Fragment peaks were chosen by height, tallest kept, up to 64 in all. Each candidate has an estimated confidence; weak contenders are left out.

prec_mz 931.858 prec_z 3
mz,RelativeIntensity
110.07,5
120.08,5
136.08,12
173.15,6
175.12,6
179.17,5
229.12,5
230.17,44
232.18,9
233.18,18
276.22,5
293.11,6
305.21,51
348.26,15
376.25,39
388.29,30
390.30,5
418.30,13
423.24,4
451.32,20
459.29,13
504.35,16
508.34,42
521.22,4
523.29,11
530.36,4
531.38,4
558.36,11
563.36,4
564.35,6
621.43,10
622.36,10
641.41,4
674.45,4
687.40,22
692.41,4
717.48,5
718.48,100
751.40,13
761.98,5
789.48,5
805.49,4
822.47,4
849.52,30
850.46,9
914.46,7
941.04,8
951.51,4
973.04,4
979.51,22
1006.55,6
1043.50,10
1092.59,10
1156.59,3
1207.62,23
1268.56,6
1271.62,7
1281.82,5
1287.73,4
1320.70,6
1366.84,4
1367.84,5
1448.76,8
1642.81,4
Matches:
1. (+304.21)-AM(+15.99)VEYEIDLQK(+304.21)MPLGK(+304.21) (confidence 99%)
Mods: a TMTpro tag on the N-terminus, oxidation on M2, a TMTpro tag on K11 and a TMTpro tag on K16
Molecular formula: C107[13C]21H212N22[15N]6O35S2
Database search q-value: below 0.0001
From protein: Poly [ADP-ribose] polymerase 1 (PARP1, P09874)
Species: Homo sapiens
Measured neutral mass: 2792.552 Da
Stretches of unproven order: L9-Q10
Identified fragments: [(136.08, "imm(Y)"), (229.12, "internal VE"), (293.11, "internal EY"), (305.21, "whole tag"), (348.26, "a1"), (376.25, "b1"), (451.32, "y1"), (459.29, "b2-CH4SO"), (508.34, "y2"), (521.22, "internal VEYE"), (523.29, "b2"), (558.36, "b3-CH4SO"), (564.35, "internal K(+304.21)M"), (621.43, "y3"), (622.36, "b3"), (641.41, "y6(2+)"), (674.45, "internal LQK(+304.21)"), (687.40, "b4-CH4SO"), (692.41, "internal QK(+304.21)M"), (718.48, "y4"), (751.40, "b4"), (761.98, "y8(2+)"), (789.48, "internal DLQK(+304.21)"), (805.49, "internal LQK(+304.21)M"), (849.52, "y5"), (850.46, "b5-CH4SO"), (914.46, "b5"), (973.04, "b11(2+)"), (979.51, "b6-CH4SO"), (1043.50, "b6"), (1092.59, "b7-CH4SO"), (1156.59, "b7"), (1207.62, "b8-CH4SO"), (1271.62, "b8"), (1281.82, "y6"), (1320.70, "b9-CH4SO"), (1448.76, "b10-CH4SO")]

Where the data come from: Species of origin: Homo sapiens. Recorded for this sample: strain: LNCaP; material: nuclear lysate. The enzyme used for digestion was trypsin. Tandem mass spectra were obtained on Orbitrap Exploris 480 by means of HCD fragmentation.